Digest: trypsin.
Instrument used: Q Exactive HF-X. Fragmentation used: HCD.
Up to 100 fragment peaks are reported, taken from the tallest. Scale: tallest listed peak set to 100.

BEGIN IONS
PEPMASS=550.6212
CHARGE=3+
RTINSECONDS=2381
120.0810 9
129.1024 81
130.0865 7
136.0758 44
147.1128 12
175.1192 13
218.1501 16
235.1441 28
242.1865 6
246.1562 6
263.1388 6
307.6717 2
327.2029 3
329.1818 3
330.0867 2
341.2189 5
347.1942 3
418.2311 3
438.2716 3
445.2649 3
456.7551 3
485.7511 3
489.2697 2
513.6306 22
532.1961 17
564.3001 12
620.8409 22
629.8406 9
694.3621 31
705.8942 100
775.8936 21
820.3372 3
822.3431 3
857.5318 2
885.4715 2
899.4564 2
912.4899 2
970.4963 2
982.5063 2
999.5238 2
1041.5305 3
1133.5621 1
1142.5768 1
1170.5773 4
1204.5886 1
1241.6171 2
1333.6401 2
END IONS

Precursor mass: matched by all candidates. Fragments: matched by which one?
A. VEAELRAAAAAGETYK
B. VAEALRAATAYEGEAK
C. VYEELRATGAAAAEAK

Final answer: C, VYEELRATGAAAAEAK.

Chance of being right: 99%
Interpreted peaks: y1-H2O 129.10; y1-NH3 130.09; Imm-Y 136.08; y1 147.11; y2 218.15; a2 235.14; b2 263.14; y3-H2O 329.18; y3 347.19; y4 418.23; y5 489.27; y13-H2O^2 620.84; y13^2 629.84; y14^2 694.36; y15^2 775.89; y11-NH3 999.52